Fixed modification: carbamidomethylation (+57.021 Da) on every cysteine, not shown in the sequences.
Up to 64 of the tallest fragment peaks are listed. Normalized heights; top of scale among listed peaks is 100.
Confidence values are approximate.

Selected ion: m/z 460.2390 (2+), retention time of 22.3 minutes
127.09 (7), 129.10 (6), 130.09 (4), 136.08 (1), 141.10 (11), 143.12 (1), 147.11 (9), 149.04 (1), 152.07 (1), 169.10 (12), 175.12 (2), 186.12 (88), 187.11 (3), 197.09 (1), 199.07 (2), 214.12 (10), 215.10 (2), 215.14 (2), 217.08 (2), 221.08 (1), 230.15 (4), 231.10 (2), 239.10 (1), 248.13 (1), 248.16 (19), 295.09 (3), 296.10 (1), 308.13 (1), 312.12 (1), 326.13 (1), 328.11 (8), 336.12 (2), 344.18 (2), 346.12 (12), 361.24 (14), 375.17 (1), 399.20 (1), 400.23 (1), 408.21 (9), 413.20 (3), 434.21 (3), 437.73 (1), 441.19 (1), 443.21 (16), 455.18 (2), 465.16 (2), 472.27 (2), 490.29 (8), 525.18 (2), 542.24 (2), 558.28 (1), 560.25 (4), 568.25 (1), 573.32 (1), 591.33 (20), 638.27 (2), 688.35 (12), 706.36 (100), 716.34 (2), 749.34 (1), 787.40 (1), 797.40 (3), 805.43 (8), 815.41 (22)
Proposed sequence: NVDTELTK
Certainty: near certain, 99%
Mods: none
Chemical formula: C38H66N10O16
Precursor error: -2.6 ppm
Intensity explained: 72%
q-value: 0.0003
Observed mass: 918.463 Da
Peaks accounted for:
127.09 7 unknown
129.10 6 y(1)-18
130.09 4 y(1)-17
136.08 1 unknown
141.10 11 unknown
143.12 1 unknown
147.11 9 y(1)
149.04 1 unknown
152.07 1 unknown
169.10 12 unknown
175.12 2 unknown
186.12 88 a(2)
187.11 3 internal VD-28
197.09 1 b(2)-17
199.07 2 internal DT-18
214.12 10 b(2)
215.10 2 internal VD
215.14 2 internal LT
217.08 2 internal DT
221.08 1 unknown
230.15 4 y(2)-18
231.10 2 internal TE
239.10 1 unknown
248.13 1 unknown
248.16 19 y(2)
295.09 3 unknown
296.10 1 unknown
308.13 1 unknown
312.12 1 b(3)-17
326.13 1 unknown
328.11 8 internal DTE-18
336.12 2 unknown
344.18 2 internal TEL
346.12 12 internal DTE
361.24 14 y(3)
375.17 1 unknown
399.20 1 unknown
400.23 1 unknown
408.21 9 unknown
413.20 3 unknown
434.21 3 unknown
437.73 1 unknown
441.19 1 unknown
443.21 16 unknown
455.18 2 unknown
465.16 2 unknown
472.27 2 y(4)-18
490.29 8 y(4)
525.18 2 unknown
542.24 2 unknown
558.28 1 unknown
560.25 4 unknown
568.25 1 unknown
573.32 1 y(5)-18
591.33 20 y(5)
638.27 2 unknown
688.35 12 y(6)-18
706.36 100 y(6)
716.34 2 unknown
749.34 1 unknown
787.40 1 unknown
797.40 3 unknown
805.43 8 y(7)
815.41 22 unknown

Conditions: The peptides come from proteins digested with trypsin. The fragmentation method was HCD, and the measurements were made on LTQ Orbitrap Elite.